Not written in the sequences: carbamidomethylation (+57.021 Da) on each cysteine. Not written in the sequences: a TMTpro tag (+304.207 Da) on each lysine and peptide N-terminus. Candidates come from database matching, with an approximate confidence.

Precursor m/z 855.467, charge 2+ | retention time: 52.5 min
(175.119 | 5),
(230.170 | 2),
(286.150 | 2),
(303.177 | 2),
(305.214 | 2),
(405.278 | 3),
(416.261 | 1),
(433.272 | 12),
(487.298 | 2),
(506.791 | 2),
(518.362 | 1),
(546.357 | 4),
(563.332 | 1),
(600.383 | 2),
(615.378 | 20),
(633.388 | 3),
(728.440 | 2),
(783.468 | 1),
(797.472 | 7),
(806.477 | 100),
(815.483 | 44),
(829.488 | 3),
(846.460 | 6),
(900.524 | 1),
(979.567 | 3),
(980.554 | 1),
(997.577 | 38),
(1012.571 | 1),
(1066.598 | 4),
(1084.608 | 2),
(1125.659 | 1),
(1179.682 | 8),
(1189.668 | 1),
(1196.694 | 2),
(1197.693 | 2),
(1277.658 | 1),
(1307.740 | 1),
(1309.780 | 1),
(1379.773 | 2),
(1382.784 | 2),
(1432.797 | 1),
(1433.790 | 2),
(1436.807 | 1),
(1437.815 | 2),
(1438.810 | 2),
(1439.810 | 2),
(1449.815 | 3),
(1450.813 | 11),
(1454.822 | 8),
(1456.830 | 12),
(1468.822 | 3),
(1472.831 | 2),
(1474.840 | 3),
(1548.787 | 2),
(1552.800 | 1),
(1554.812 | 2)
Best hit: QLS[+79.9663]PATQLAIQR 99%
Explained intensity: 65%
Bond coverage: 11 of 11
Source protein: Uncharacterized protein C14orf93 (C14orf93, Q9H972)
Position in protein: 222-233
Protein's organism: Homo sapiens
Peak annotations: 175.119 = y1; 286.150 = y2-17; 303.177 = y2; 305.214 = tag ion; 405.278 = a1; 416.261 = y3; 433.272 = b1; 487.298 = y4; 518.362 = a2; 546.357 = b2; 600.383 = y5; 615.378 = b3-98; 728.440 = y6; 783.468 = b5-98; 806.477 = precursor-98^2+; 829.488 = y7; 846.460 = precursor-18^2+; 900.524 = y8; 979.567 = y9-18; 980.554 = y9-17; 997.577 = y9; 1012.571 = b7-98; 1066.598 = y10-98; 1125.659 = b8-98; 1179.682 = y11-98; 1196.694 = b9-98; 1197.693 = b9-98 isotope; 1277.658 = y11; 1309.780 = b10-98

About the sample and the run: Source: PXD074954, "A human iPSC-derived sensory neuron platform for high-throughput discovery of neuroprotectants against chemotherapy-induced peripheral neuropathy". The sample derives from Homo sapiens. Sample details: run type: fraction series; extract: Fe-NTA phosphopeptide enrichment; fraction: 6. The digesting enzyme was trypsin. How were the spectra acquired? On Orbitrap Ascend, using HCD.